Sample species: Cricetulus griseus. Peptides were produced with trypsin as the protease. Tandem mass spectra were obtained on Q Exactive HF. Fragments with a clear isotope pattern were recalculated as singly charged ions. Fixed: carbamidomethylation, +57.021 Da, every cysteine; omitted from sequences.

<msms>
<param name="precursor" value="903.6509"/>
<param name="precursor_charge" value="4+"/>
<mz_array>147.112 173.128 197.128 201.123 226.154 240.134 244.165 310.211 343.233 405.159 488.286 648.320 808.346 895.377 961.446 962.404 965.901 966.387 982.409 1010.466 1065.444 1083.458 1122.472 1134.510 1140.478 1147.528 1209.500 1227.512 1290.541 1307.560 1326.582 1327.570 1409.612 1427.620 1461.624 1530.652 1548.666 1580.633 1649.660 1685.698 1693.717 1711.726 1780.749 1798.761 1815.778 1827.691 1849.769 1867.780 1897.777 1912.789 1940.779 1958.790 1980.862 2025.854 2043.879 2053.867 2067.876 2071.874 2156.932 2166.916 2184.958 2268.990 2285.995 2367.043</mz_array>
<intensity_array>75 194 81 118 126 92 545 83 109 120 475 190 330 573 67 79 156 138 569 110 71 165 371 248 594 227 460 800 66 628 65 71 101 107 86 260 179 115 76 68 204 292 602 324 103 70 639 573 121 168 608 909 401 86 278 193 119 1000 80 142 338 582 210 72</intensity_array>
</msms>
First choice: LSGICQVHDHCPGSYSCLLTVSGTSSCCPFPK [0.99]
Chemical formula: C151H235N43O50S5
Monoisotopic mass: 3610.5772 Da
Error: -0.7 ppm
Matched intensity: 79%
Cleavages seen: 22 of 31
Protein match: Progranulin (Grn, A0A8C2QF35)
Protein's organism: Cricetulus griseus
Precursor neutral mass: 3610.574 Da
Order not fixed by the main ion series: L1-S2, G3-D9, P12-G13, P29-F30
Ions assigned:
mz,ion
147.112,y1
173.128,a2
201.123,b2
226.154,y2-H2O
240.134,b3-H2O
244.165,y2
405.159,CPF internal
488.286,y4
648.320,y5
808.346,y6
895.377,y7
982.409,y8
1010.466,b9
1065.444,y9-H2O
1083.458,y9
1122.472,y10-H2O
1134.510,b20-H2O 2+
1140.478,y10
1147.528,b10
1209.500,y11-H2O
1227.512,y11
1290.541,b11-NH3
1307.560,b11
1326.582,y12
1409.612,y13-H2O
1427.620,y13
1461.624,b13
1530.652,b14-H2O
1548.666,b14
1693.717,b15-H2O
1711.726,b15
1780.749,b16-H2O
1798.761,b16
1940.779,b17-H2O
1958.790,b17
2043.879,a18
2053.867,b18-H2O
2071.874,b18
2184.958,b19
2268.990,b20-NH3
2285.995,b20
2367.043,b21-H2O